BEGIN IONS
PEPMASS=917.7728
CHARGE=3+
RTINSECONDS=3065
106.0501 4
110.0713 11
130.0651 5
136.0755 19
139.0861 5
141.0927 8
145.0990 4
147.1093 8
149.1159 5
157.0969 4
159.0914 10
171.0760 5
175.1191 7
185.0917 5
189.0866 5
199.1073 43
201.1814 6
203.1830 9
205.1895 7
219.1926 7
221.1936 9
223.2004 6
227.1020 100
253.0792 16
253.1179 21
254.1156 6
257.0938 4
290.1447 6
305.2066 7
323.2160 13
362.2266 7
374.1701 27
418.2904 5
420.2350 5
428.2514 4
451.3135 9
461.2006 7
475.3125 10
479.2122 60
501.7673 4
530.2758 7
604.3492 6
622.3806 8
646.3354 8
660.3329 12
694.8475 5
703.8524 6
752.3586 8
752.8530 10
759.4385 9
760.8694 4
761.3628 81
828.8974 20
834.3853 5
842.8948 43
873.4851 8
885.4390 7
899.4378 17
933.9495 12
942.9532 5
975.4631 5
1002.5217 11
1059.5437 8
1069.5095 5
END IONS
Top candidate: [iTRAQ8plex]-GIFHNEGPYSDYISTTSVPEFS
Confidence: secure
PTMs: an iTRAQ 8-plex tag on the N-terminus
Elemental formula: C118[13C]7H179N28[15N]O41
Calculated monoisotopic mass: 2750.3018 Da
Backbone bonds with an ion: 16 of 21
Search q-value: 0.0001
From protein: FAD-binding PCMH-type domain-containing protein (C7M84_017304, A0A3R7PZQ0)
Position in protein: 590-611
Precursor neutral mass: 2750.297 Da
Specificity: one end was not made by the enzyme
Assigned peaks: 106.0501 [y1]; 110.0713 [imm H]; 136.0755 [imm Y]; 171.0760 [int(ST-H2O)]; 189.0866 [int(ST)]; 199.1073 [int(PE-CO)]; 227.1020 [int(PE)]; 253.1179 [y2]; 362.2266 [b1]; 374.1701 [int(PEF)]; 461.2006 [y4-H2O]; 475.3125 [b2]; 479.2122 [y4]; 501.7673 [b6++]; 530.2758 [b7++]; 622.3806 [b3]; 660.3329 [b9++]; 694.8475 [b10-H2O++]; 703.8524 [b10++]; 752.3586 [b11-H2O++]; 752.8530 [b11-NH3++]; 759.4385 [b4]; 761.3628 [b11++]; 834.3853 [b12-NH3++]; 842.8948 [b12++]; 873.4851 [b5]; 899.4378 [b13++]; 933.9495 [b14-H2O++]; 942.9532 [b14++]; 1002.5217 [b6]; 1059.5437 [b7]

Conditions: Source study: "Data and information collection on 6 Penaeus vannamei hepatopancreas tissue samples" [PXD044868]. The biological material was derived from Penaeus vannamei. Conditions of this sample: material: hepatopancreas; treatment: white spot syndrome virus infection; time: 12 h post infection. For digestion, trypsin was used. Spectra from Q Exactive HF.